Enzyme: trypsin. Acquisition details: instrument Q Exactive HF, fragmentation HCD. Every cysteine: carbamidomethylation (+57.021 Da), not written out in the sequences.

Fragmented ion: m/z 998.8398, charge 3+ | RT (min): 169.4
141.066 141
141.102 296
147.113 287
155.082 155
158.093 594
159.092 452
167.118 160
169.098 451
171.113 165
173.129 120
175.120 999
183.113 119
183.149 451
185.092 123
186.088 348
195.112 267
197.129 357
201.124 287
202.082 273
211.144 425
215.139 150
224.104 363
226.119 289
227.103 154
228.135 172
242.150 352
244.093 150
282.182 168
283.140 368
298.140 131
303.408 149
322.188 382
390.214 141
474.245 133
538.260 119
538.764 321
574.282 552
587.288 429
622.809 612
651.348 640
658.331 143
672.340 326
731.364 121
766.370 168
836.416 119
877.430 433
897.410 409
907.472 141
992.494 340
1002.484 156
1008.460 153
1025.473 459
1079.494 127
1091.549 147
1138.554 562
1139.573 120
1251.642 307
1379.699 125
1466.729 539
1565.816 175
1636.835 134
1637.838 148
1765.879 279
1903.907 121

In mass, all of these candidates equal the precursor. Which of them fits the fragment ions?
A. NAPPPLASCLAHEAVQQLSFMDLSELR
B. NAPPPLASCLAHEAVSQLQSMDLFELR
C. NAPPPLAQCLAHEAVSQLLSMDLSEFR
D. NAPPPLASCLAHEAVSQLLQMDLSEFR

Result: D, NAPPPLASCLAHEAVSQLLQMDLSEFR.

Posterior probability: 0.99
Explained peaks: y1 175.120, y5 651.348, a2 158.093, y9 1138.554, y12 1466.729, y8 1025.473, y7 897.410, y2 322.188, b3 283.140, b2 186.088, y10 1251.642, y3²⁺ 226.119, y15 1765.879, y13 1565.816, y6 766.370, internal PLA 282.182, y14 M+1 1637.838, y14 1636.835, y11 1379.699, b8-NH3 731.364, y4 538.260